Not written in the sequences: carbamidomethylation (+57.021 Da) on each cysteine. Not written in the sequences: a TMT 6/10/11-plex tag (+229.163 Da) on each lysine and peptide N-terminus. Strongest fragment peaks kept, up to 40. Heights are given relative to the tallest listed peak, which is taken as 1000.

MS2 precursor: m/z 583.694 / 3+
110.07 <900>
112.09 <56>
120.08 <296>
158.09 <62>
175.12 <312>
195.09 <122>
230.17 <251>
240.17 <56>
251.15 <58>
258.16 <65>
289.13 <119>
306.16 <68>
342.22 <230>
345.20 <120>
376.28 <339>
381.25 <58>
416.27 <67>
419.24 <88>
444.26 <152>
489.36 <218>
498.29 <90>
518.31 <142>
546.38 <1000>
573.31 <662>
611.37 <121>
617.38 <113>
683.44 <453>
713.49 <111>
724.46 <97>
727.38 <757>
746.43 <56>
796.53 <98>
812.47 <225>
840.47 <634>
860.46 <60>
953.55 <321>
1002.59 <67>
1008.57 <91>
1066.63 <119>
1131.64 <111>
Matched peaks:
| m/z | ion |
|---|---|
| 110.07 | imm(H) |
| 195.09 | internal HG |
| 230.17 | intact tag |
| 251.15 | internal LH |
| 342.22 | y4^2 |
| 345.20 | b1 |
| 376.28 | y1 |
| 381.25 | internal PGIL |
| 416.27 | a2 |
| 444.26 | b2 |
| 489.36 | y2 |
| 546.38 | y3 |
| 573.31 | b3 |
| 683.44 | y4 |
| 727.38 | b5 |
| 812.47 | a6 |
| 840.47 | b6 |
| 953.55 | b7 |
| 1066.63 | b8 |
Possible identities:
1. DVEPGILLHGLK, 0.99
Modifications: only the fixed ones
Molecular formula: C75[13C]8H139N17[15N]2O21
Calculated mass: 1748.0602 Da
Explained intensity: 75%
Cleavages seen: 10 of 11
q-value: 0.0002
From protein: Insulin-like growth factor 1 receptor (IGF1R, P08069)
Position in protein: 561-572
Taxon: Homo sapiens
Observed mass: 1748.060 Da

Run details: The specimen is from Homo sapiens. The sample: material: lysate mix of HEK293, K-562, HepG2 cells and placenta; method: kinobeads pull-down, TMT labelled. Enzymatic digestion was performed using trypsin.